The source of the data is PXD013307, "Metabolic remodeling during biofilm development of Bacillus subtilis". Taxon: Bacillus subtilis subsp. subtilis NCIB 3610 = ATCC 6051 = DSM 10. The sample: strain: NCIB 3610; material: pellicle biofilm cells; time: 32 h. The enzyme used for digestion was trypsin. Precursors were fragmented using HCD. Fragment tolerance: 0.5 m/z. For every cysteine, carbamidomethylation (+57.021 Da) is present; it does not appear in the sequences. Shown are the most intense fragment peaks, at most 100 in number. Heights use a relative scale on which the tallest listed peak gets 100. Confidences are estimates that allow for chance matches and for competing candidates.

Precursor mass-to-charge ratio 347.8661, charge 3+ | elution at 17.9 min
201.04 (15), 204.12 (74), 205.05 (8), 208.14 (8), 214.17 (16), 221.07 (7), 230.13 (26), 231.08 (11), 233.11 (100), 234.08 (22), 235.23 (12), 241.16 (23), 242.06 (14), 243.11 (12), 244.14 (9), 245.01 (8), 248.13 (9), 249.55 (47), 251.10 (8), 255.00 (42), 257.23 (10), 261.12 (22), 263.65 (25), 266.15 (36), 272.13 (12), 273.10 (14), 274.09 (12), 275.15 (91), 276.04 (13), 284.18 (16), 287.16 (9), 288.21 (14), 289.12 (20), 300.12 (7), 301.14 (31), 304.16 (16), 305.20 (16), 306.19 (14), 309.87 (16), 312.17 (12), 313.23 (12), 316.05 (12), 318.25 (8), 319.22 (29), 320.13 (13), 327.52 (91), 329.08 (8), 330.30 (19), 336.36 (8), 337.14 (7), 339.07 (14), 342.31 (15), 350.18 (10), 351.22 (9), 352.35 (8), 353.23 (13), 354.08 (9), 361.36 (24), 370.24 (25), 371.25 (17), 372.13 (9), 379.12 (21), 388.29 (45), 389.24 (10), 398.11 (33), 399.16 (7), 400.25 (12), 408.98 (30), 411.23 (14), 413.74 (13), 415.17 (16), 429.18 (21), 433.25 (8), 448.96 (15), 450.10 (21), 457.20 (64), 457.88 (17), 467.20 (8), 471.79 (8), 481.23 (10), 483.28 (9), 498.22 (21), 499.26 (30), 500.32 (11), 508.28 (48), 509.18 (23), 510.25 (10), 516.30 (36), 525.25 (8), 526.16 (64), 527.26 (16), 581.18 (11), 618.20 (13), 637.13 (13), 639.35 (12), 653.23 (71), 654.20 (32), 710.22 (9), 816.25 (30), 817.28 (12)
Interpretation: KPYHQIAGK - 99%
Modified residues: none
Error: -0.2 ppm
Matched intensity: 30%
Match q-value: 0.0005
Source protein: D-3-phosphoglycerate dehydrogenase (serA, P35136)
Taxon: Bacillus subtilis
Termini: one end was not made by the enzyme
Order not fixed by the main ion series: G8-K9
Assignments:
204.12 → y2
208.14 → b2-H2O
263.65 → b4²⁺
275.15 → y3
327.52 → b5²⁺ or y6²⁺
388.29 → y4
457.20 → y8²⁺
516.30 → y5
526.16 → b4
527.26 → b4 M+1
653.23 → y6
816.25 → y7
817.28 → y7 M+1